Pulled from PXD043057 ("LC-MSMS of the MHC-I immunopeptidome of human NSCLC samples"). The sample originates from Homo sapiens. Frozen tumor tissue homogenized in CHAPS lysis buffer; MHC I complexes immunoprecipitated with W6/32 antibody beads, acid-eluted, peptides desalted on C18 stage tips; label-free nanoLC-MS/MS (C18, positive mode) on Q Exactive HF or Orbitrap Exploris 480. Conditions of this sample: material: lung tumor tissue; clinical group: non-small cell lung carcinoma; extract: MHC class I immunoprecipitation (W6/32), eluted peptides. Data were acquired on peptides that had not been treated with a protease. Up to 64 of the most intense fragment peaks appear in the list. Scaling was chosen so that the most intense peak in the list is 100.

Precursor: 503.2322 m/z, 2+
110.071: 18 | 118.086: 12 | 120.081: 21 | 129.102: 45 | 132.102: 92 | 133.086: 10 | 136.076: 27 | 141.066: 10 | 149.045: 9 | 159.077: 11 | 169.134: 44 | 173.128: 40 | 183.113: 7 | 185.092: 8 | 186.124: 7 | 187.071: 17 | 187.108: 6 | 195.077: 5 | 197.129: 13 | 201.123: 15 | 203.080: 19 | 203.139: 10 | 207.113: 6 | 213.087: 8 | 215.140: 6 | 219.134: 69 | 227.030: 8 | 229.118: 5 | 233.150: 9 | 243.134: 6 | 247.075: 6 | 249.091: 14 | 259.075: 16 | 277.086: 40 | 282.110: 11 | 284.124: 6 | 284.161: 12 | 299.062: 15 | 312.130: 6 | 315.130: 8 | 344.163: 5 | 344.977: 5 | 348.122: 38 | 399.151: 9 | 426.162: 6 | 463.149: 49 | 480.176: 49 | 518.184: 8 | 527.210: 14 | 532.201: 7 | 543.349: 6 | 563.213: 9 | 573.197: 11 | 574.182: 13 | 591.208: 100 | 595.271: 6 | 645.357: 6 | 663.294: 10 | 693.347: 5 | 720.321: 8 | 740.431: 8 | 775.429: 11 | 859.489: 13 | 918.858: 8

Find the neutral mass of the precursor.
Mass (neutral) 1004.450 Da, computed as (m/z − 1.00728) × 2.

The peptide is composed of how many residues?
Length: 9 residues.

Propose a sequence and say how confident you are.
M(ox)EADQPVSL (prob. 0.99)

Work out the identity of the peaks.
132.102 y1; 219.134 y2; 277.086 b2; 348.122 b3; 463.149 b4; 591.208 b5; 201.123 y2-18; 213.087 b2-64; 259.075 b2-18; 284.124 b3-64; 399.151 b4-64; 527.210 b5-64; 573.197 b5-18; 574.182 b5-17; 249.091 a2; 563.213 a5; 159.077 internal AD-28; 169.134 internal PV-28; 187.071 internal AD; 187.108 internal VS; 197.129 internal PV; 284.161 internal PVS; 315.130 internal ADQ

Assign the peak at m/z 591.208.
The peak at m/z 591.208 is assigned to b5, which represents the first 5 residues (MEADQ), charge 1+.

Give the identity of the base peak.
Peak at m/z 591.208, assigned b5: the first 5 residues (MEADQ), charge 1+.